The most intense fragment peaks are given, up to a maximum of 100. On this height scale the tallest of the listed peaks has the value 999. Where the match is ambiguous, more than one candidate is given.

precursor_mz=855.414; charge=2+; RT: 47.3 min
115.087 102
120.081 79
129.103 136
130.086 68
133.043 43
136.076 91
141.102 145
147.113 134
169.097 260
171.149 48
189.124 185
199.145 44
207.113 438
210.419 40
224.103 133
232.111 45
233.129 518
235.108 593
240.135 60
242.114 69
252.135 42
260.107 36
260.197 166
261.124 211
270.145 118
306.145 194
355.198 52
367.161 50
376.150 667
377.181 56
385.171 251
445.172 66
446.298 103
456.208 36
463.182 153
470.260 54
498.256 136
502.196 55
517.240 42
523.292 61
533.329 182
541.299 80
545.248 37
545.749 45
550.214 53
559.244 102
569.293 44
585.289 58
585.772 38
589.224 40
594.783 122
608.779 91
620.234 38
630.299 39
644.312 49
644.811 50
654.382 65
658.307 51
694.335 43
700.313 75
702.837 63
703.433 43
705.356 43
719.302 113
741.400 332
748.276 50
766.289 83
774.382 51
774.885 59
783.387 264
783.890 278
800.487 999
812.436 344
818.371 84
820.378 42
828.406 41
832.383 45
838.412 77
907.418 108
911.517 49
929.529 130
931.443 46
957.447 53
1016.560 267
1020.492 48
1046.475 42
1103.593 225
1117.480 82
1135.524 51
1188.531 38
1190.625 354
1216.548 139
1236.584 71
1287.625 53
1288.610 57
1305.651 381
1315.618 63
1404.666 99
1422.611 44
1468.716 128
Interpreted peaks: y1 +K 147.113 | y2 +I 260.197 | y4 +SV 446.298 | y5 +S 533.329 | y7 +GL 703.433 | y8 +P 800.487 | y9 +E 929.529 | y10 +S 1016.560 | y11 +S 1103.593 | y12 +S 1190.625 | y13 +D 1305.651 | y14 +Y 1468.716 | y15 2+ +P 783.387 | b3 +GSP 242.114 | y1-H2O 129.103 | y1-NH3 130.086 | y9-H2O 911.517 | y13-NH3 2+ 644.811 | y15-H2O 2+ 774.382 | b3-H2O 224.103 | b5-H2O 502.196 | b6-H2O 589.224 | int. PGLS 355.198 | int. PYD 376.150 | int. SPYD 463.182 | int. PGLSSV 541.299 | int. PYDSS 550.214 | imm. Y 136.076 | y15-H2O 2+ M+1 774.885 | y15 2+ M+1 783.890
Proposed peptide: GSPYDSSSEPGLSSVIK
Estimated confidence: 99%
Mods: none
Chemical formula: C73H116N18O29
Explained intensity: 43%
Measured neutral mass: 1708.813 Da
Order not fixed by the main ion series: G1-S2, G11-L12, S14-V15

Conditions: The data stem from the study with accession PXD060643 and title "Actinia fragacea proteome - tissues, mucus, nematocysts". This one is from Actinia fragacea. The sample: extract: SDT buffer protein extract, trypsin digest. Proteolysis was carried out with trypsin. Instrument and fragmentation method: Q Exactive HF, HCD.